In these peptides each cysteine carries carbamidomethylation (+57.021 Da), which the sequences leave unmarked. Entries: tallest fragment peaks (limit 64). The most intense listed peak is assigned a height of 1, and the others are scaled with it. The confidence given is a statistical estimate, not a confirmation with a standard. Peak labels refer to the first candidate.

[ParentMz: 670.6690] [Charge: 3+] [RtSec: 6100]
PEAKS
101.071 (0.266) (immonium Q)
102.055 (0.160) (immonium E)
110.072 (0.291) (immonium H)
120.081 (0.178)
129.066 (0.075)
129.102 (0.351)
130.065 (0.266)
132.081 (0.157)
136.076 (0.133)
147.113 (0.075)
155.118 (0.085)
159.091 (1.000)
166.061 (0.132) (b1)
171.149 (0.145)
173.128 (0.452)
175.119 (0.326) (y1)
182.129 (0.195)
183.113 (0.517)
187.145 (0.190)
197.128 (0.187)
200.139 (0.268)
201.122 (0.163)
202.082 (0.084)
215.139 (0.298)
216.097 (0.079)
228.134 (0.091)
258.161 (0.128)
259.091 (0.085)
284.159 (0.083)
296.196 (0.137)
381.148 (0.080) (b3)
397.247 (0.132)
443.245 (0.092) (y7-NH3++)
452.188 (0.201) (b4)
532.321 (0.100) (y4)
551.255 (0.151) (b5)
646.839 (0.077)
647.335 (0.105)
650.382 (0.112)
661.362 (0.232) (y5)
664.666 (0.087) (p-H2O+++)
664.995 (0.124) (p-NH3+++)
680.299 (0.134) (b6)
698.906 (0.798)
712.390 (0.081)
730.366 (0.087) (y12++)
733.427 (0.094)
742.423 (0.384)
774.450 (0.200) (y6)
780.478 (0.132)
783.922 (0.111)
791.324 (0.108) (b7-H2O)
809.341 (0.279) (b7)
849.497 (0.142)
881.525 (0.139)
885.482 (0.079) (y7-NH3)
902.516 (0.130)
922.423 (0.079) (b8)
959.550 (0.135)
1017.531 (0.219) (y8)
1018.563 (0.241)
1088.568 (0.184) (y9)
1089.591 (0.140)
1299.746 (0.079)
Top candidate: [Formyl]-HSQAVEELADQLEQTKR - 80%
Observed mass: 2008.985 Da

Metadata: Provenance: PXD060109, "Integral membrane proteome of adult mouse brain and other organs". Taxon: Mus musculus. Experimental condition: genotype: wild type; material: lung; extract: integral membrane fraction (carbonate-extracted); time: adult. Digestion was done with trypsin.